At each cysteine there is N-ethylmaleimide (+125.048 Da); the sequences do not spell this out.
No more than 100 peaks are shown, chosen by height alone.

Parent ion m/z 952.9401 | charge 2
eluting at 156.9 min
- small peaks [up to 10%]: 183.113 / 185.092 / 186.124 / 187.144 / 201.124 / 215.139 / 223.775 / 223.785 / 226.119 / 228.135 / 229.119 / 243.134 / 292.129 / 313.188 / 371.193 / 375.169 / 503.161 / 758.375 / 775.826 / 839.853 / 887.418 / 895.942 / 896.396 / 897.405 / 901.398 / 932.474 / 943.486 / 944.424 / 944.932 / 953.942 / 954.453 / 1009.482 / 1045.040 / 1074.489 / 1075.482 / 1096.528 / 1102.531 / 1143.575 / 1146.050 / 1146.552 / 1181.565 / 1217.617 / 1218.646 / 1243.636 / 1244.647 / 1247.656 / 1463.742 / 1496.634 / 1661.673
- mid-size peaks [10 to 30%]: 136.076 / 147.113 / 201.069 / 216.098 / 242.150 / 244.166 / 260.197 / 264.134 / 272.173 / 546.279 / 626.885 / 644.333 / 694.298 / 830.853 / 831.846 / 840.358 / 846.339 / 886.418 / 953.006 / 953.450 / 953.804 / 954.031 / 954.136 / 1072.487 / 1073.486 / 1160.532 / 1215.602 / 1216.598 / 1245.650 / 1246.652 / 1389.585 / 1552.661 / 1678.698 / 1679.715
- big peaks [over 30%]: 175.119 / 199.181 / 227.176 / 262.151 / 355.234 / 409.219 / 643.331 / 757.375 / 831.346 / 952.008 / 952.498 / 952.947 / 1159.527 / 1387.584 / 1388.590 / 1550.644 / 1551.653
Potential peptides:
1. LLQYCSWENPHFSR 0.99
Modifications: only the fixed ones | Formula: C87H121N23O24S | Calculated monoisotopic mass: 1903.8676 Da | Share of listed intensity explained: 62% | Backbone bonds with an ion: 13 of 13 | Precursor neutral mass: 1903.866 Da | Order not shown by the fragments: none
Labelled peaks: immonium Y at 136.076 | y1 at 175.119 | a2 at 199.181 | b2 at 227.176 | int(LQ) at 242.150 | y2 at 262.151 | int(QY-CO) at 264.134 | int(QY) at 292.129 | b3 at 355.234 | y3 at 409.219 | y4 at 546.279 | y5 at 643.331 | y5 isotope at 644.333 | y10^2+ at 694.298 | y6 at 757.375 | y6 isotope at 758.375 | y11^2+ at 775.826 | y12-H2O^2+ at 830.853 | y12-NH3^2+ at 831.346 | y12-NH3^2+ isotope at 831.846 | y12^2+ at 839.853 | y12^2+ isotope at 840.358 | y7 at 886.418 | y7 isotope at 887.418 | y13^2+ at 896.396 | parent-NH3^2+ at 944.424 | parent-NH3^2+ isotope at 944.932 | parent^2+ at 952.947 | parent^2+ isotope at 953.450 | y8 at 1072.487 | y8 isotope at 1073.486 | y8 2nd isotope at 1074.489 | y8 3rd isotope at 1075.482 | y9 at 1159.527 | y9 isotope at 1160.532 | y10 at 1387.584 | y10 isotope at 1388.590 | y10 2nd isotope at 1389.585 | y11 at 1550.644 | y11 isotope at 1551.653 | y11 2nd isotope at 1552.661 | y12-NH3 at 1661.673 | y12 at 1678.698 | y12 isotope at 1679.715

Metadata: Sample origin: Drosophila melanogaster. Recorded for this sample: strain: S2R+; material: cells; genotype: control knockdown (lacZ dsRNA). The peptides result from digestion with trypsin. Precursors were fragmented using HCD; instrument: Q Exactive Plus.